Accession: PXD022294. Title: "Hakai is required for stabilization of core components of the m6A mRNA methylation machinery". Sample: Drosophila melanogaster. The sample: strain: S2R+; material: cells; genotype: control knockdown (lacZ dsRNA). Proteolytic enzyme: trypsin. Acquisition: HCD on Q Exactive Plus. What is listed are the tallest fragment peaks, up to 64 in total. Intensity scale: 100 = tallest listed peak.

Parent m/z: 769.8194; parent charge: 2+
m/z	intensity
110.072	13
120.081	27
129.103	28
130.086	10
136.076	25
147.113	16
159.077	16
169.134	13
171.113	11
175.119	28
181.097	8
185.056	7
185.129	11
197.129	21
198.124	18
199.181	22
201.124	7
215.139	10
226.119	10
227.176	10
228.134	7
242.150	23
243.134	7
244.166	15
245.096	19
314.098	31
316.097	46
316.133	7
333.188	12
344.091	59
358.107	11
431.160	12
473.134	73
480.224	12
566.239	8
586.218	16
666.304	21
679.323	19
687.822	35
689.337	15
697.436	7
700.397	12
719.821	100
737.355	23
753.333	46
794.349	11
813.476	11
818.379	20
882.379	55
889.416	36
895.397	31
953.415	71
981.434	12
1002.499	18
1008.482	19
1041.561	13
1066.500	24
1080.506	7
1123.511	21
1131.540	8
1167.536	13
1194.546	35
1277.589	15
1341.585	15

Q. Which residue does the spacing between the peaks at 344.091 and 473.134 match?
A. For a gap of 129.043, the match is glutamate (E), with residue mass 129.043.

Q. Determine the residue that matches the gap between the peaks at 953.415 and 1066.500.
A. The spacing comes out at 113.085. That corresponds to leucine or isoleucine (L/I), residue mass 113.084.

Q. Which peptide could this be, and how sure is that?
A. DC[+125.0477]ELAESWM[+15.9949]SAR (confidence 99%)

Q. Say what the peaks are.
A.
b3: 473.134
y8: 953.415
b2: 344.091
y7: 882.379
a2: 316.097
y6: 753.333
y8-CH4SO: 889.416
y1: 175.119
y9: 1066.500
y5: 666.304
y7-CH4SO: 818.379
y9-CH4SO: 1002.499
b4: 586.218
y6-CH4SO: 689.337
y4: 480.224
y3: 333.188
y10-CH4SO: 1131.540

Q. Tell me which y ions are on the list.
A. y1, y3, y4, y5, y6, y7, y8 and y9.

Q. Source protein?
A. Spectrin alpha chain (alpha-Spec, P13395), residues 1401 to 1412.

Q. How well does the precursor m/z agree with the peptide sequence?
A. A theoretical m/z of 769.8161 puts the error at +4.2 ppm.